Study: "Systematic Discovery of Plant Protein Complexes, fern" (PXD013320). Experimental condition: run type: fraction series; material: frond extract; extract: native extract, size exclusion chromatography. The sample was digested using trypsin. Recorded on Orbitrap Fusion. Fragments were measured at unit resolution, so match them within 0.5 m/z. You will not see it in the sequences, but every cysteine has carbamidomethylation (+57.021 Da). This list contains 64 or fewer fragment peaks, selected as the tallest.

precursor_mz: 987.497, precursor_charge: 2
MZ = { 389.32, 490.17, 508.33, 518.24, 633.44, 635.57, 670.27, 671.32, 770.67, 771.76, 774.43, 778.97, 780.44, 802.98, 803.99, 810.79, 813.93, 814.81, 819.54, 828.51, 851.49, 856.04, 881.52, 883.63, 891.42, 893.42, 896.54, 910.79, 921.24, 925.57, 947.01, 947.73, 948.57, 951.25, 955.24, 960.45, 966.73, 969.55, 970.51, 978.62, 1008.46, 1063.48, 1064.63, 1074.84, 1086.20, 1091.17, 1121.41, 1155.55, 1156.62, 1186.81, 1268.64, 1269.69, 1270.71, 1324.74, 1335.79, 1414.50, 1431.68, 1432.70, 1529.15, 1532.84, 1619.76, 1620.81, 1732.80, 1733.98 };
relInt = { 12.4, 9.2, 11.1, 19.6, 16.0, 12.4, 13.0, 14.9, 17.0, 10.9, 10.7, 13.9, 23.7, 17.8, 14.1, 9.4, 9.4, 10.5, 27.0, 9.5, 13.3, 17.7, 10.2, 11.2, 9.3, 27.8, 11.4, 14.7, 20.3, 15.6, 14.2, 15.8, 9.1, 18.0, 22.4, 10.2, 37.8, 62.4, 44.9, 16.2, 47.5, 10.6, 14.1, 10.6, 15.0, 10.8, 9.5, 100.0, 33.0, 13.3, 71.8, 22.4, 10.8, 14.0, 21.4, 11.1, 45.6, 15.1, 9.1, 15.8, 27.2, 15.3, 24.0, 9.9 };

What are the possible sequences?
QLISTYIFDLFDENQK
Confidence: 99%

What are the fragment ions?
1155.55 [y9], 1268.64 [y10], 1008.46 [y8], 1431.68 [y11], 966.73 [b8], 1156.62 [y9 13C], 893.42 [y7], 1619.76 [y13], 819.54 [b7], 1732.80 [y14], 780.44 [y6], 1269.69 [y10 13C], 518.24 [y4], 978.62 [precursor-18^2], 633.44 [y5], 1532.84 [y12], 1620.81 [y13 13C], 1432.70 [y11 13C], 1064.63 [b9-17], 1324.74 [b11-17], 389.32 [y3], 1063.48 [b9-18], 1733.98 [y14 13C]

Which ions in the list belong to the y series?
y3, y4, y5, y6, y7, y8, y9, y10, y11, y12, y13 and y14.

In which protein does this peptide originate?
Uncharacterized protein (KP509_32G025300, A0A8T2QU10), residues 303 to 318.

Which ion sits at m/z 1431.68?
m/z 1431.68 corresponds to y11, i.e. the last 11 residues (YIFDLFDENQK), charge 1+.

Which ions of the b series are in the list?
b7 and b8.